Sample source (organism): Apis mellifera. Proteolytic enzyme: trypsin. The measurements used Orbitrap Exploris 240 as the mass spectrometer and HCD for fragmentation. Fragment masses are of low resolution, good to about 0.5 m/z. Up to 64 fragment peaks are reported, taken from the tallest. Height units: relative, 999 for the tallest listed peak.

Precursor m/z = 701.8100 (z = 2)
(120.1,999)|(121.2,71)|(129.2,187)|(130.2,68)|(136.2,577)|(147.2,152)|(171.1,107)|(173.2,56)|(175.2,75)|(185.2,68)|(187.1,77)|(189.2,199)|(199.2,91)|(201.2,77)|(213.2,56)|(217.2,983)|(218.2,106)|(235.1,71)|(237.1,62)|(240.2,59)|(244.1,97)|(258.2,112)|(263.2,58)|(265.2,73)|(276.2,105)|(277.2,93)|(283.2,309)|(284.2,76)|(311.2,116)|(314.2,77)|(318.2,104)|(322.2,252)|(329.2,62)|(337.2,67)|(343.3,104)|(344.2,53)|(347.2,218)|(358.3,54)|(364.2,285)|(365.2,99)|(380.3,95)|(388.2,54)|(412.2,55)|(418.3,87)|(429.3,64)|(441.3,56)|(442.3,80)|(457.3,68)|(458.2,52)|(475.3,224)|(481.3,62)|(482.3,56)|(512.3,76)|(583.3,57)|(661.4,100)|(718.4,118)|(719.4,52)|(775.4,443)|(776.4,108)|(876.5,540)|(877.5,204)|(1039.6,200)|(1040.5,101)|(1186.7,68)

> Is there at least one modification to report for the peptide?
No.

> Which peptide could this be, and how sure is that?
TDFYTGGGEGAAEK (0.99)

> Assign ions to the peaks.
imm F = 120.1, y1-H2O = 129.2, imm Y = 136.2, y1 = 147.2, a2 = 189.2, b2-H2O = 199.2, b2 = 217.2, y2-H2O = 258.2, y2 = 276.2, y3-H2O = 329.2, y3 = 347.2, b3 = 364.2, b3 13C = 365.2, y9²⁺ = 388.2, y4 = 418.3, y5-H2O = 457.3, y5 = 475.3, y7 = 661.4, y8 = 718.4, y8 13C = 719.4, y9 = 775.4, y9 13C = 776.4, y10 = 876.5, y10 13C = 877.5, y11 = 1039.6, y11 13C = 1040.5, y12 = 1186.7

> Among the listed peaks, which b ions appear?
b2 and b3.